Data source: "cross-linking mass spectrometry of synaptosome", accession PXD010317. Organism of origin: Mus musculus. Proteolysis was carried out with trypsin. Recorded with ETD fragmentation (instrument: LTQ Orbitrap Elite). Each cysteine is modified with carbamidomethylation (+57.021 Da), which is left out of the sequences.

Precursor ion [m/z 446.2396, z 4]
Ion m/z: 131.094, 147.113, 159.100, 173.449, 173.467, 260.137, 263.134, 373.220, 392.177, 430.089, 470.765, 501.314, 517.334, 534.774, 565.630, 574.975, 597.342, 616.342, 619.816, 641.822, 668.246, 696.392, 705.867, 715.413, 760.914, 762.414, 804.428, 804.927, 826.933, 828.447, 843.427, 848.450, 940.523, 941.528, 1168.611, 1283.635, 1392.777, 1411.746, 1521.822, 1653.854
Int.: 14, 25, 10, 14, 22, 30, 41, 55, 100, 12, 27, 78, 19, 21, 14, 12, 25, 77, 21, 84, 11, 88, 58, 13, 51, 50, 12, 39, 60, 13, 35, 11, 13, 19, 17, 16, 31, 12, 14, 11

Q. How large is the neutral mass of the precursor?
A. 1780.929 Da, i.e. (m/z − 1.00728) × 4.

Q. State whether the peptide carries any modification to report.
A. No modifications to list.

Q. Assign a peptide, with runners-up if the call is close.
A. ASSETPRPQPVDKLEK
How sure: 0.99

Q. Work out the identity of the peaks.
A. y1 (147.113) | y4 (517.334) | z1 (131.094) | z2 (260.137) | z3 (373.220) | z4 (501.314) | z5 (616.342) | z6 (715.413) | z8 (940.523) | z8²⁺ (470.765) | z10²⁺ (597.342) | z12²⁺ (696.392) | z13²⁺ (760.914) | z14²⁺ (804.428) | z15³⁺ (565.630) | c3 (263.134) | c4 (392.177) | c8 (843.427) | c10²⁺ (534.774) | c12²⁺ (641.822) | c13²⁺ (705.867) | c14²⁺ (762.414) | c15²⁺ (826.933) | z8+H (941.528) | z12+H (1392.777) | z13+H (1521.822)

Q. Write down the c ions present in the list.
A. c3, c4, c8, c10, c12, c13, c14 and c15.